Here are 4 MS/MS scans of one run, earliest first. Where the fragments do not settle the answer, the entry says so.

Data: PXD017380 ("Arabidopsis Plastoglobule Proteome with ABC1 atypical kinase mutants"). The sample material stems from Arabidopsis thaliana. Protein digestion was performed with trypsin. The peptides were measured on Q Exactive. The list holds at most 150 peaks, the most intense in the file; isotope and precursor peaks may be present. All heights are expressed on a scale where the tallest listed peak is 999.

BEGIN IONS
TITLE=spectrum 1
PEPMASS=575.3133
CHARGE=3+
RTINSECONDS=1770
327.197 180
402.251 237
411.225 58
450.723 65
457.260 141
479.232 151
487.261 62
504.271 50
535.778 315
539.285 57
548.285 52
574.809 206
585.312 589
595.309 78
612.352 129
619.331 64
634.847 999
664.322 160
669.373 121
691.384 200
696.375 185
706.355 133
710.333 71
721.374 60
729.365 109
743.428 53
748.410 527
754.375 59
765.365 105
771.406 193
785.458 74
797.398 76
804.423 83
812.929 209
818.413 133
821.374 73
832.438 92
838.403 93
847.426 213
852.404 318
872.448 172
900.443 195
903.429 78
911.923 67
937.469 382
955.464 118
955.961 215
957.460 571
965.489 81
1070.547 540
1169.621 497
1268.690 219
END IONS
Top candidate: VENIVVIGHSAC[+71.0371]GGIKG
How sure: probable, 90%
Peaks accounted for: 450.723 is y9++, 479.232 is y10++, 535.778 is y11++, 585.312 is y12++, 634.847 is y13++, 691.384 is y14++, 748.410 is y15++, 804.423 is y16-NH3++, 812.929 is y16++, 900.443 is y9+, 957.460 is y10+, 1070.547 is y11+, 1169.621 is y12+, 1268.690 is y13+

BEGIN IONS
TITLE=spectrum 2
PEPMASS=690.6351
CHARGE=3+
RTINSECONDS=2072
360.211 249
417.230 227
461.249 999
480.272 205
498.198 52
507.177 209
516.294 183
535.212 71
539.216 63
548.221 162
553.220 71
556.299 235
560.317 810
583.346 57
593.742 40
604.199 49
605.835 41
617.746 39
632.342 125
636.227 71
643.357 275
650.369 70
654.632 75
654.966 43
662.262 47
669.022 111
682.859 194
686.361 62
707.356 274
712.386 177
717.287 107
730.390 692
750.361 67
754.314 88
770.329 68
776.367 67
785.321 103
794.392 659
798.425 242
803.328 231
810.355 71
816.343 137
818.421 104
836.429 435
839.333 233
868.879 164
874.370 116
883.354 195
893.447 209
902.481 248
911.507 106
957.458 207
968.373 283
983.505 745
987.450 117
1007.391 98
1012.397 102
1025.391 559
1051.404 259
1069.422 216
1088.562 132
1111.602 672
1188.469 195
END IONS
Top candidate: AFNPTQAEETYSM(ox)VTANR plus an aluminium ion in place of three protons (+23.958 Da), site not determined
How sure: uncertain, 40%
Peaks accounted for: 461.249 is y4+, 560.317 is y5+, 643.357 is y6-CH4SO+, 662.262 is y11-NH3++, 707.356 is y6+, 730.390 is y7-CH4SO+, 770.329 is y13++, 776.367 is y7-H2O+, 794.392 is y7+, 883.354 is b8+, 893.447 is y8-CH4SO+, 957.458 is y8+, 1012.397 is b9+

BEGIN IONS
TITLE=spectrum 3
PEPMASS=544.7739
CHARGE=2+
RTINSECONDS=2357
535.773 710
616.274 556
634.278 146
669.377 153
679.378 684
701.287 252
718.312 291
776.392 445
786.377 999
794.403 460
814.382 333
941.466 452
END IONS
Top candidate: FFDPLGLAGK plus an aluminium ion in place of three protons (+23.958 Da), site not determined
How sure: uncertain, 40%
Peaks accounted for: 535.773 is parent-H2O++, 701.287 is b6+, 776.392 is y8-H2O+, 786.377 is a7+, 794.403 is y8+, 814.382 is b7+, 941.466 is y9+

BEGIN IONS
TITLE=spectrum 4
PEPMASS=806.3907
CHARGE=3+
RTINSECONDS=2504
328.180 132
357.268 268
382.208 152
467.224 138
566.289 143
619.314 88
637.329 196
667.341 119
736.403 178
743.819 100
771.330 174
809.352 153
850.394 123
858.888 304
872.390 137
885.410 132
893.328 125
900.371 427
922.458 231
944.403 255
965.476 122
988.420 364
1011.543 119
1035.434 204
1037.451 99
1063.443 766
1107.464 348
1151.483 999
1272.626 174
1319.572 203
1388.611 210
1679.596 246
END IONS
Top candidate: ITGITGYEEYPASPNVAVGEVNL and an aluminium ion in place of three protons (+23.958 Da), position not fixed by the fragments
How sure: uncertain, 40%
Peaks accounted for: 328.180 is y3-NH3+, 382.208 is internal-PNVA, 467.224 is internal-PASPN, 566.289 is internal-PASPNV, 988.420 is b9+, 1011.543 is y10+, 1151.483 is b10+, 1319.572 is b12+, 1388.611 is b13-H2O+